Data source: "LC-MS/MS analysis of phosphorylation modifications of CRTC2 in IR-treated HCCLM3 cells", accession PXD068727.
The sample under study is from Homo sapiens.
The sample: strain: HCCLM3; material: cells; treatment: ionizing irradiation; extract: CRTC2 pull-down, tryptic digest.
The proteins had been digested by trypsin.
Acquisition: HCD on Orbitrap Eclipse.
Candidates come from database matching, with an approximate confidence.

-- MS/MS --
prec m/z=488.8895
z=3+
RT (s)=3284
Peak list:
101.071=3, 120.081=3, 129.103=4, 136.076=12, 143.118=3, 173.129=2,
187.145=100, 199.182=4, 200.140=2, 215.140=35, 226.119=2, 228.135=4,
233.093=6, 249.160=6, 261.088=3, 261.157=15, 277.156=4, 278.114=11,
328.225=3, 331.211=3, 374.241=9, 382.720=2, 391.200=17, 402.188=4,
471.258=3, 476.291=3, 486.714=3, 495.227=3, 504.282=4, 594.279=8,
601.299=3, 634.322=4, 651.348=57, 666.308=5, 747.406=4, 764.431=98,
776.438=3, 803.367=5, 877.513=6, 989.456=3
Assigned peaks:
331.211,y3 +VGR
666.308,y5 +C(cys)I
803.367,y6 +H
402.188,y6++
989.456,y7 +W
495.227,y7++
594.279,y9++ +PT
278.114,b2 +YN
486.714,y7-NH3++
261.088,b2-NH3
136.076,immonium Y
Best hit: YNPTWHC(cys)IVGR [possible]
Measured neutral mass: 1463.647 Da